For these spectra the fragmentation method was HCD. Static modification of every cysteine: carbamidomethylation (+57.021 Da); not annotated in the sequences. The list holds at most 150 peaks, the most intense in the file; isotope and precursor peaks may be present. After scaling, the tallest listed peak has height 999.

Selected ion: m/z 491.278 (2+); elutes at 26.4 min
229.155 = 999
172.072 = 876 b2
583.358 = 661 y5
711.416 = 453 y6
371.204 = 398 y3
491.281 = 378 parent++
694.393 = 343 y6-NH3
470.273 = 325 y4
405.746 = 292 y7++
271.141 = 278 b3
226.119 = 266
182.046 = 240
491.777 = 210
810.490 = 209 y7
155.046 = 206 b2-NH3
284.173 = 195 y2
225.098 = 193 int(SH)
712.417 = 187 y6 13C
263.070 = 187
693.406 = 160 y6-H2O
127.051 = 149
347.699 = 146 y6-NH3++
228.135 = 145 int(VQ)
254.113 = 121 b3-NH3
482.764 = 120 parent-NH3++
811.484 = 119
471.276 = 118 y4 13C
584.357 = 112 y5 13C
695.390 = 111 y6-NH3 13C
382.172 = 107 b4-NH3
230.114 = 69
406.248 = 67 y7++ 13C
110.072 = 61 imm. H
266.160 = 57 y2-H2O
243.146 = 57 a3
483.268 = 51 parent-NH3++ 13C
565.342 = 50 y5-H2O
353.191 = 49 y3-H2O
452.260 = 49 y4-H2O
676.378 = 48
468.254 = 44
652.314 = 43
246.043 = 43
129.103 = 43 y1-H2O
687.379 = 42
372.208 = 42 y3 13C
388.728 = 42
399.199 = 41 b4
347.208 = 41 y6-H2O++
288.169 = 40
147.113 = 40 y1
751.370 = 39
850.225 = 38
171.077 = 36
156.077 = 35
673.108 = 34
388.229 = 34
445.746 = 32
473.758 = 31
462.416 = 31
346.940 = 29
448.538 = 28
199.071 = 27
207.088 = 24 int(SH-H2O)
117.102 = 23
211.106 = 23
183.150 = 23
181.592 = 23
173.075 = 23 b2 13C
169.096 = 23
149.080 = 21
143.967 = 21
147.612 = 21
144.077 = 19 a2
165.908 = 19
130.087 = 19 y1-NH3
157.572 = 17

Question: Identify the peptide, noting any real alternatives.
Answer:
1. GNVQLVSHK (99%)